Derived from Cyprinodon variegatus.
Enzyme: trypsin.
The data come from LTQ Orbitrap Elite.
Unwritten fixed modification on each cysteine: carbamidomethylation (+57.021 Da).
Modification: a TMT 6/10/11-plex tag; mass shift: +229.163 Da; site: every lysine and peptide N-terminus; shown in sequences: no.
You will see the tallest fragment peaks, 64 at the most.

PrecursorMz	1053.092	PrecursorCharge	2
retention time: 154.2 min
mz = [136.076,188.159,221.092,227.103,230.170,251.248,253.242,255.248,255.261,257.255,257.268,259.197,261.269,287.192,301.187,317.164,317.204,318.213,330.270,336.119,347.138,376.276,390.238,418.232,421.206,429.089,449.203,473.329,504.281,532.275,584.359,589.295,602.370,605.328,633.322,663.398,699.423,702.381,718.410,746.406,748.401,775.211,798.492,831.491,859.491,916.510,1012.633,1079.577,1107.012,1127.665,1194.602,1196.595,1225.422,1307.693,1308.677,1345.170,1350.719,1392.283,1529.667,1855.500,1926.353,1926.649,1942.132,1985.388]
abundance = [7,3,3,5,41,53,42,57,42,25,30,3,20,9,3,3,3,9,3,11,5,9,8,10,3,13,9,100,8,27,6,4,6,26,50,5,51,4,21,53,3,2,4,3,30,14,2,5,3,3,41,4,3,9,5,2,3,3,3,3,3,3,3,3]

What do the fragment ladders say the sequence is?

For precursor m/z 1053.092 and charge 2+: neutral mass 2104.169 Da.

For the y series, read from the C-terminus and start from water plus a proton (19.018):
y1 376.276: +357.258 = K(+229.16)
y2 473.329: +97.053 = P
y3 602.370: +129.041 = E
y4 699.423: +97.053 = P
y5 798.492: +99.069 = V
From the final y ion to the full peptide (MH+): 1306.68 = a gap that this step does not resolve

b ladder, starting at 1.007 for a proton, read from the N-terminus:
b1 287.192: +286.185 = G with the terminal +229.16
b2 418.232: +131.040 = M
b3 532.275: +114.043 = N
b4 633.322: +101.047 = T
b5 746.406: +113.084 = L/I
b6 859.491: +113.085 = L/I
b7 916.510: +57.019 = G
b8 1079.577: +163.067 = Y
b9 1194.602: +115.025 = D
b10 1307.693: +113.091 = L/I

The sequence assigned to this spectrum is GMNTLIGYDLVPEPK, and its computed mass is 2104.164 Da. Note that the steps do not separate L from I.

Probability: 99%
Peak annotations: y2 (473.33) | b5 (746.41) | y4 (699.42) | b4 (633.32) | whole tag (230.17) | b9 (1194.60) | b6 (859.49) | b3 (532.28) | a4 (605.33) | a5 (718.41) | b7 (916.51) | int. GYD (336.12) | b2 (418.23) | b10 (1307.69) | b1 (287.19) | int. IGYD (449.20) | y1 (376.28) | a3 (504.28) | a2 (390.24) | immonium Y (136.08) | y3 (602.37) | y3-H2O (584.36) | b8 (1079.58) | int. MNT (347.14) | int. PE (227.10) | y5 (798.49) | a1 (259.20) | int. GY (221.09) | a6 (831.49)